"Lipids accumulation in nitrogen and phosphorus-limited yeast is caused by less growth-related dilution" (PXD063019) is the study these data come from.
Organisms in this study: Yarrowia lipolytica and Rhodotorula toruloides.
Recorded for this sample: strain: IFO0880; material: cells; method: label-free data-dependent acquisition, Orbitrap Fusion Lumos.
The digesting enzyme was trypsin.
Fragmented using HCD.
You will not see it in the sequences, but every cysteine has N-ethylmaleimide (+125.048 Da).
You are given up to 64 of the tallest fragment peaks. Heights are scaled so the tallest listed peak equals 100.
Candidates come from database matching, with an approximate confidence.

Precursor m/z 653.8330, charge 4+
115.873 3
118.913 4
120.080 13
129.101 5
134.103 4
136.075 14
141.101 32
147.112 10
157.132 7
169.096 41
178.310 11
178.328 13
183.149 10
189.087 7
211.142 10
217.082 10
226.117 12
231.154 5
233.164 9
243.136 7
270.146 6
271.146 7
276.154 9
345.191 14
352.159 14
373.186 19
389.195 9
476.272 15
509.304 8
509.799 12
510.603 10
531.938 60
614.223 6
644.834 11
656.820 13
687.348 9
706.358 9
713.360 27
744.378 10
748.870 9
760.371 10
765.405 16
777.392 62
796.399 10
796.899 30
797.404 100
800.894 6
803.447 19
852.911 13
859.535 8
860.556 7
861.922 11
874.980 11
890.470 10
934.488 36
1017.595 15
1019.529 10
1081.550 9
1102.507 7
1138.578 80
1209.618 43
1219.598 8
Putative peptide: LPFAYNALEPAISSQIM[Oxidation]ELHHSK
Confidence in the match: 90%
Modifications: oxidation on M17 | Molecular formula: C118H182N30O35S | Calculated mass: 2611.3105 Da | Precursor error: -2.9 ppm | Cleavages seen: 10 of 22 | Protein: Superoxide dismutase (AAT19DRAFT_15909, A0A2T0A5F0) | Location: 22-44 | Species: Rhodotorula toruloides | Measured neutral mass: 2611.303 Da | Order not shown by the fragments: L1-P2, F3-N6, Q15-S22
Assignments: imm(F) at 120.080, y(1)-H2O at 129.101, imm(Y) at 136.075, int. PA-CO at 141.101, y(1) at 147.112, int. PA at 169.096, a(2) at 183.149, b(2) at 211.142, y(14)³⁺ at 531.938, y(11)²⁺ at 656.820, b(6) at 706.358, y(12)²⁺ at 713.360, y(13)²⁺ at 748.870, b(7)-NH3 at 760.371, y(14)-CH4SO²⁺ at 765.405, b(7) at 777.392, y(14)²⁺ at 797.404, y(15)-H2O²⁺ at 852.911, y(15)²⁺ at 861.922, b(8) at 890.470, b(9) at 1019.529, y(9) at 1138.578